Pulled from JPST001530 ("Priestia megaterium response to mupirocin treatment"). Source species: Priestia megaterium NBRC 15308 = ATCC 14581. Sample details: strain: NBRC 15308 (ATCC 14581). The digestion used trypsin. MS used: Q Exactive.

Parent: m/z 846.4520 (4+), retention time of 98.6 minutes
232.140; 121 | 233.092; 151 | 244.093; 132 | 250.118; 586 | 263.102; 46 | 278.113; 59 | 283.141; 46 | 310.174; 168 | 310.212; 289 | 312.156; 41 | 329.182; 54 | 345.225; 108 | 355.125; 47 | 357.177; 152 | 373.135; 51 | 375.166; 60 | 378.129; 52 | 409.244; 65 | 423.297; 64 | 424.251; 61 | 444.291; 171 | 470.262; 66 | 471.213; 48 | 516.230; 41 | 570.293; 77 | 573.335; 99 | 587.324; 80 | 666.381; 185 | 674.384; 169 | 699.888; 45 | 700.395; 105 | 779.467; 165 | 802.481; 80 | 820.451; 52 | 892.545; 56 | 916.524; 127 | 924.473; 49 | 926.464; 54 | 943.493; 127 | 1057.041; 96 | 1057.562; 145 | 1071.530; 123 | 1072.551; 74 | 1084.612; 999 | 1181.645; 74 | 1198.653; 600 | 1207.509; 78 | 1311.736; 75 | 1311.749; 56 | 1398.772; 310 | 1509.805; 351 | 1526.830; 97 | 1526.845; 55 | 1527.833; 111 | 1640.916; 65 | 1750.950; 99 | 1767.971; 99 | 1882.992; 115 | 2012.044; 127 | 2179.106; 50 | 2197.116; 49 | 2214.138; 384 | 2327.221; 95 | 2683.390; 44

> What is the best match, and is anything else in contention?
NYPLVIGGELITTEDQIQSINPANKTEVIGR
Estimated confidence: secure

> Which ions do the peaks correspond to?
232.140  y2 +GR
345.225  y3 +I
444.291  y4 +V
573.335  y5 +E
674.384  y6 +T
802.481  y7 +K
916.524  y8 +N
1084.612  y10 +PA
1198.653  y11 +N
1311.736  y12 +I
1398.772  y13 +S
699.888  y13 2+
1526.830  y14 +Q
1767.971  y16 +QI
1882.992  y17 +D
2012.044  y18 +E
1057.041  y19 2+ +T
2214.138  y20 +T
2327.221  y21 +I
2683.390  y25
278.113  b2 +NY
375.166  b3 +P
587.324  b5 +LV
943.493  b9
329.182  y6-NH3 2+
1509.805  y14-NH3
1750.950  y16-NH3
2197.116  y20-NH3
570.293  b5-NH3
926.464  b9-NH3
250.118  a2
244.093  int(DQ)
283.141  int(NPA)
310.212  int(PLV)
355.125  int(EDQ-H2O)
357.177  int(DQI)
373.135  int(EDQ)
423.297  int(PLVI)
1527.833  y14 M+1

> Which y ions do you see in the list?
y2, y3, y4, y5, y6, y7, y8, y10, y11, y12, y13, y14, y16, y17, y18, y19, y20, y21 and y25.